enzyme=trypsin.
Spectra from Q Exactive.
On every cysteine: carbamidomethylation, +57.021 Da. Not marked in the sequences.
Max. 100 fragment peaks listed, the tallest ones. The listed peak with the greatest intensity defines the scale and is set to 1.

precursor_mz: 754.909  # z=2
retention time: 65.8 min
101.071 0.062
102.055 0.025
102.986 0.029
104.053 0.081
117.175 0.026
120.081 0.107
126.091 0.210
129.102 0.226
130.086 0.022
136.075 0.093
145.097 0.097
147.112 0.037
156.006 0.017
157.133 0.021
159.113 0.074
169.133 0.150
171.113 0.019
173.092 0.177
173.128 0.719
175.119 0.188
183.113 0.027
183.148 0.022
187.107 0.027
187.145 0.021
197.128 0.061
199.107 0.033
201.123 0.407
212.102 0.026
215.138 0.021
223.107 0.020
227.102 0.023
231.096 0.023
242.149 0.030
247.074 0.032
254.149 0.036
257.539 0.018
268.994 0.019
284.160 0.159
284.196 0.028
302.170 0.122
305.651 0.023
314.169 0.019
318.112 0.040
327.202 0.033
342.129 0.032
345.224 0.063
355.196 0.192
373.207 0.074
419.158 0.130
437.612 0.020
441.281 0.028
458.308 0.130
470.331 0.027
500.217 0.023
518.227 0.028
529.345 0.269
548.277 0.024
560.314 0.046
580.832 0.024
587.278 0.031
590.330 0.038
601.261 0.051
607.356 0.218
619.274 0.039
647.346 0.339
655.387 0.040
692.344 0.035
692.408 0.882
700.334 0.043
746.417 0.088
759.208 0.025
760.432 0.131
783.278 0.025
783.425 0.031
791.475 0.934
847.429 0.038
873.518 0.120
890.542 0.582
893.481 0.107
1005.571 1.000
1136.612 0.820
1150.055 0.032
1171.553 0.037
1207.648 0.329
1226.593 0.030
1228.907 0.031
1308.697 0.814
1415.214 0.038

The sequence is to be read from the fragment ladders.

The precursor, m/z 754.909 with charge state 2+, has neutral mass 1507.803 Da.

y-ion series, C-terminus onward, starting at 19.018 (water plus a proton):
y1 175.119: +156.101 = R
y? 345.224: +170.105 = a mass that would fit A + V, or G + L/I
y? 458.308: +113.084 = L/I
y? 529.345: +71.037 = A
y? 692.408: +163.063 = Y
y? 791.475: +99.067 = V
y? 890.542: +99.067 = V
y? 1005.571: +115.029 = D
y? 1136.612: +131.041 = M
y? 1207.648: +71.036 = A
y? 1308.697: +101.049 = T
Taking the last y ion from MH+ leaves 200.11 = a mass that would fit L/I + S, or T + V

The b-ion series, read from the N-terminus, with a start of 1.007 (one proton):
b2 201.123: +200.116 = a mass that would fit L/I + S, or T + V
b3 302.170: +101.047 = T
b4 373.207: +71.037 = A
b6 619.274: +246.067 = a mass that would fit D + M

Sequence with mass gaps: [gap 200.116]TAMDVVYAL[gap 170.105]R. Any L could be I.

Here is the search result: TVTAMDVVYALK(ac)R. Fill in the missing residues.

TV accounts for the 200.116 gap (calc. 200.116).
K(ac) accounts for the 170.105 gap (calc. 170.106).
Whole peptide: calculated 1507.807 Da, measured 1507.803.

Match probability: 99%
Fragment assignments: 104.05: Imm-M; 126.09: Imm-K(ac)-NH3; 136.08: Imm-Y; 145.10: internal-TA-CO; 173.09: internal-TA; 173.13: a2; 175.12: y1; 183.11: b2-H2O; 201.12: b2; 247.07: internal-MD; 284.16: b3-H2O; 284.20: internal-LK(ac); 302.17: b3; 314.17: internal-DVV; 318.11: internal-AMD; 345.22: y2; 355.20: b4-H2O; 373.21: b4; 419.16: internal-TAMD; 441.28: y3-NH3; 458.31: y3; 529.35: y4; 601.26: b6-H2O; 619.27: b6; 692.41: y5; 700.33: b7-H2O; 791.48: y6; 873.52: y7-NH3; 890.54: y7; 1005.57: y8; 1136.61: y9; 1207.65: y10; 1308.70: y11